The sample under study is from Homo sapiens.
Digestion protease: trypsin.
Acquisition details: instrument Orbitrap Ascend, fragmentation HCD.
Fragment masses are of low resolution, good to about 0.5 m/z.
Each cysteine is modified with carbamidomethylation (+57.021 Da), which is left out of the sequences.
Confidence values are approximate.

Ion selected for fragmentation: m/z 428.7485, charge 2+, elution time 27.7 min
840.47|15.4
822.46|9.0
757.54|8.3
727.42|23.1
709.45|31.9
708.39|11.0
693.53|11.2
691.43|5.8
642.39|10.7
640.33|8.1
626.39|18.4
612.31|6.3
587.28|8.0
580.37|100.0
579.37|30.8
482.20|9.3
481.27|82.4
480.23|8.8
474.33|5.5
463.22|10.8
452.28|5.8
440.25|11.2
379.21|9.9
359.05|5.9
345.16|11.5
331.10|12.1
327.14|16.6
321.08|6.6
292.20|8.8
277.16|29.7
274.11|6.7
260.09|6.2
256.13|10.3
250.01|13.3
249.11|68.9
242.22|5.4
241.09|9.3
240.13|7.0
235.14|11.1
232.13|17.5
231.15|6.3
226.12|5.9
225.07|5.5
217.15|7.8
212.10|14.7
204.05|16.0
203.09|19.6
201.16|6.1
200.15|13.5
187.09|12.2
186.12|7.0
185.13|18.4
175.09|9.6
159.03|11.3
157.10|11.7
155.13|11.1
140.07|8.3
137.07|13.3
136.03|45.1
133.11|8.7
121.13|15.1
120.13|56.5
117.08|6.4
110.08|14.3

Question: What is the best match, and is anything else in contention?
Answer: YLVPQAR(+10.01) (confident)

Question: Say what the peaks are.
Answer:
  185.13 y1
  256.13 y2
  481.27 y4
  580.37 y5
  693.53 y6
  277.16 b2
  260.09 b2-NH3
  249.11 a2
  482.20 y4 M+1

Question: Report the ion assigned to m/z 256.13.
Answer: Peak m/z 256.13 -> y2: the last 2 residues (AR), charge 1+.

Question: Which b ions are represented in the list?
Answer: b2.

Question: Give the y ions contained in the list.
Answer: y1, y2, y4, y5 and y6.